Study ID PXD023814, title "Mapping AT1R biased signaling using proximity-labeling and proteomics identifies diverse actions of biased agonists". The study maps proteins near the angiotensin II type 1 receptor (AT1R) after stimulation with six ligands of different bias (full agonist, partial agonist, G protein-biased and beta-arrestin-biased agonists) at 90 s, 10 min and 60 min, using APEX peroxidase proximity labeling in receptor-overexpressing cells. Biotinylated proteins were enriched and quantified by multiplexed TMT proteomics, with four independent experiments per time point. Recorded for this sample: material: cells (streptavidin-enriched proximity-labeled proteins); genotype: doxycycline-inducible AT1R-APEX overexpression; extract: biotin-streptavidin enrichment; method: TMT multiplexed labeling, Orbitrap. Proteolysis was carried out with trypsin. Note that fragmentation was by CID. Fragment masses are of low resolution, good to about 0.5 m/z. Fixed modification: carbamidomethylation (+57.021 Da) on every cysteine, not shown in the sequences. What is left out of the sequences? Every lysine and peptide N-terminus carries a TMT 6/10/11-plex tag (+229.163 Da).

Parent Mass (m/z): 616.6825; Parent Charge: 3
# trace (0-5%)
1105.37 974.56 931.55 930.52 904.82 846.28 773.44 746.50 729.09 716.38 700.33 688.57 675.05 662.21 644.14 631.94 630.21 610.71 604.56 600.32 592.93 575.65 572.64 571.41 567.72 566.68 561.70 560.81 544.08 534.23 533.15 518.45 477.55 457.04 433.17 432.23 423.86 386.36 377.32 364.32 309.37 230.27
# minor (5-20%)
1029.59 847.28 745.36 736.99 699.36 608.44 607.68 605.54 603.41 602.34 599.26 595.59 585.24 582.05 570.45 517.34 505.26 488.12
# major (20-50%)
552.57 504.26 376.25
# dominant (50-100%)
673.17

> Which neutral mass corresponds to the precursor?
Mass (neutral) 1847.026 Da, computed as (m/z − 1.00728) × 3.

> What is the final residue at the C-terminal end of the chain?
Residue: lysine (K).

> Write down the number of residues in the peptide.
It contains 11 residues.

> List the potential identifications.
QVLEM[Oxidation]QEQLQK, confident

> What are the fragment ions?
ion	m/z
y(1)	376.25
y(1) isotope	377.32
b(6) 2+	488.12
y(2)	504.26
y(2) isotope	505.26
b(7) 2+	552.57
b(3)	570.45
b(3) isotope	571.41
b(8)-H2O 2+ or b(8)-NH3 2+	607.68
b(9) 2+	673.17
b(4)	699.36
b(4) isotope	700.33
y(4)	745.36
y(4) isotope	746.50
b(5)	846.28
b(6)	974.56